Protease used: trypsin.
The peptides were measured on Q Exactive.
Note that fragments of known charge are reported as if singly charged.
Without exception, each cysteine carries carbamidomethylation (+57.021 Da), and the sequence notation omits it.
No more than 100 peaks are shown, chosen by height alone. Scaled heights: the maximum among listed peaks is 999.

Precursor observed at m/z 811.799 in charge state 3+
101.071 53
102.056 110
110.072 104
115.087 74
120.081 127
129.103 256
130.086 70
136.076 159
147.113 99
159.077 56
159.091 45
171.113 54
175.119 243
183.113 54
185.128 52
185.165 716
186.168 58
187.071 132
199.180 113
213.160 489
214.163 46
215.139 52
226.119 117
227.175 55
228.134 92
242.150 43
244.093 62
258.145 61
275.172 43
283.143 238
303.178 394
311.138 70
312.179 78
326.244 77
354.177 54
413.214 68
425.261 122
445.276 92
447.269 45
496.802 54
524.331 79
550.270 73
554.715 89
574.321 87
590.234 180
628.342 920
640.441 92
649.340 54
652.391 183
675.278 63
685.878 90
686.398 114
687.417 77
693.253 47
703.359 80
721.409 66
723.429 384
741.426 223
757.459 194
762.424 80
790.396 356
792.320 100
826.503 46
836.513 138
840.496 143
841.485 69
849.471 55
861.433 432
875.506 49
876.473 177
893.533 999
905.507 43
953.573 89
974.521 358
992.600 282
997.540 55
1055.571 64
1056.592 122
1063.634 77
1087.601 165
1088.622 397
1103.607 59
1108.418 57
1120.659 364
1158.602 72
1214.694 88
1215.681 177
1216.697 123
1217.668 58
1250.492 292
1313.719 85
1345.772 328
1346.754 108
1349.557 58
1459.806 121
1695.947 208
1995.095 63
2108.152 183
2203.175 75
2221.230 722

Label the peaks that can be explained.
175.119 [y1 +R], 312.179 [y2 +H], 425.261 [y3 +L], 524.331 [y4 +V], 652.391 [y5 +Q], 723.429 [y6 +A], 836.513 [y7 +L], 893.533 [y8 +G], 447.269 [y8^2], 992.600 [y9 +V], 496.802 [y9^2], 1063.634 [y10 +A], 1120.659 [y11 +G], 1345.772 [y13 +PQ], 1459.806 [y14 +N], 1695.947 [y16 +HV], 2108.152 [y20], 2221.230 [y21 +L], 213.160 [b2 +VI], 326.244 [b3 +L], 875.506 [b8], 1088.622 [b10 +VN], 1313.719 [b12 +PQ], 685.878 [b13^2 +G], 721.409 [b14^2 +A], 762.424 [b15-17^2], 185.165 [a2], 171.113 [AV internal], 185.128 [AI internal], 199.180 [IL-28 internal], 226.119 [PQ internal], 227.175 [IL internal], 228.134 [LN internal], 242.150 [GLA internal], 283.143 [PQG internal], 354.177 [PQGA internal], 413.214 [LNNA internal], 101.071 [imm Q], 110.072 [imm H], 186.168 [a2 M+1], 214.163 [b2 M+1]

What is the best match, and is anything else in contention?
* VILNNAIHVNPQGAVGLAQVLHR 99%

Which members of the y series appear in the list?
y1, y2, y3, y4, y5, y6, y7, y8, y9, y10, y11, y13, y14, y16, y20 and y21.

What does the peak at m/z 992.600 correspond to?
Peak m/z 992.600 -> y9: the last 9 residues (VGLAQVLHR), charge 1+.

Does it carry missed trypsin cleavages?
None present.